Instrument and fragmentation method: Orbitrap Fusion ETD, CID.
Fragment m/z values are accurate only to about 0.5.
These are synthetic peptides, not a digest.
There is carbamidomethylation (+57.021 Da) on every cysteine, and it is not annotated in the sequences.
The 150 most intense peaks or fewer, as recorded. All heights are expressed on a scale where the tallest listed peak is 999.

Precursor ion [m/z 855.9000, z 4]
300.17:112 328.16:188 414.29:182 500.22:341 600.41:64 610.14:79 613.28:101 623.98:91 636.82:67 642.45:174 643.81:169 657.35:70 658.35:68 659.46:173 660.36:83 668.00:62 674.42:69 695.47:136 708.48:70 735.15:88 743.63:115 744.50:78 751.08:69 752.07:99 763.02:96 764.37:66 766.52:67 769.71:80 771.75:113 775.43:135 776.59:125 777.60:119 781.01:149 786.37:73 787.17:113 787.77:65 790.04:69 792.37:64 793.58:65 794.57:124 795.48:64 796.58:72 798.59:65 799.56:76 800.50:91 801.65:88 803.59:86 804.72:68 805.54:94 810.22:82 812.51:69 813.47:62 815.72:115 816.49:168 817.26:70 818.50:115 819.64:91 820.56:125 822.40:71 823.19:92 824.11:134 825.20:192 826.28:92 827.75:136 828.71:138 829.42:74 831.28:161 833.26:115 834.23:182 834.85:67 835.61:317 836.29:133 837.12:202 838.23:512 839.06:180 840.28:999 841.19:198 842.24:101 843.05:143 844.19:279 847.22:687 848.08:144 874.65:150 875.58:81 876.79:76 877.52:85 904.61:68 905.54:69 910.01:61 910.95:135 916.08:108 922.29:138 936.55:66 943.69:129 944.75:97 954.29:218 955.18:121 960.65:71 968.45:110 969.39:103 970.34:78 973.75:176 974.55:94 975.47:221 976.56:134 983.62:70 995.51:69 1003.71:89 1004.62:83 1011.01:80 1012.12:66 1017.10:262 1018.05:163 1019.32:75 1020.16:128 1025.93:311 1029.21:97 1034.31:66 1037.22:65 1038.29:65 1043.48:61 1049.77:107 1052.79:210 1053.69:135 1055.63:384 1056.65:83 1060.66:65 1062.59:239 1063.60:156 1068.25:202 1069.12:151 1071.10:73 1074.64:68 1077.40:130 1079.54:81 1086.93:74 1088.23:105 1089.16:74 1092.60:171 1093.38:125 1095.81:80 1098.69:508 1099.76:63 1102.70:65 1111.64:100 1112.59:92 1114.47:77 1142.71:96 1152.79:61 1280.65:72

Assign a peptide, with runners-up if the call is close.
KEDEGVYQCHAANM(ox)VGEAESHSTVTVLDLSK (99%)

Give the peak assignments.
b10^2+ at 623.98; b11^2+ at 659.46; y6 at 674.42; y7 at 775.43; y16^2+ at 837.12; y8 at 874.65; y8 iso1 at 875.58; y9 at 975.47; y9 iso1 at 976.56; b18^2+ at 1003.71; y19^2+ or y28^3+ at 1017.10; b28^3+ at 1025.93; y20^2+ at 1052.79; y29^3+ at 1055.63; y10 at 1062.59; y10 iso1 at 1063.60; b19^2+ at 1068.25; y21^2+ at 1088.23; b20^2+ at 1111.64

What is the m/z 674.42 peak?
The identity of the m/z 674.42 peak is y6: the last 6 residues (VLDLSK), charge 1+.

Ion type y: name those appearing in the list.
y6, y7, y8, y9, y10, y16, y20, y21 and y29.

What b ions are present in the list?
b10, b11, b18, b19, b20 and b28.